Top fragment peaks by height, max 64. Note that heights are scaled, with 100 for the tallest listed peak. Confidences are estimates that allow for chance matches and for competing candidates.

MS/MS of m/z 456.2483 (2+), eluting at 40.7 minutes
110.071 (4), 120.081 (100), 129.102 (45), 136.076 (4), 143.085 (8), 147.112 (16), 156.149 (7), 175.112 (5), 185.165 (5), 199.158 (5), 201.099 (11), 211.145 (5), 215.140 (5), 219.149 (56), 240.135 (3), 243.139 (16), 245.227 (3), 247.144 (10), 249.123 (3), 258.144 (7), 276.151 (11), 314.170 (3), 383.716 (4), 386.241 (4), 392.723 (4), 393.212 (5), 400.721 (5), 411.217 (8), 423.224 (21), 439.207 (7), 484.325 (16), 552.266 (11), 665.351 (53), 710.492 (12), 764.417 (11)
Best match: FVLEFEK
Estimated confidence: 0.99
Error: +2.2 ppm | Bonds covered: 6 of 6
Interpreted peaks:
- 120.081: imm. F
- 219.149: a2
- 665.351: y5
- 129.102: y1-H2O
- 423.224: y3
- 147.112: y1
- 552.266: y4
- 764.417: y6
- 276.151: y2
- 247.144: b2
- 258.144: y2-H2O

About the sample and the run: The protease used was trypsin.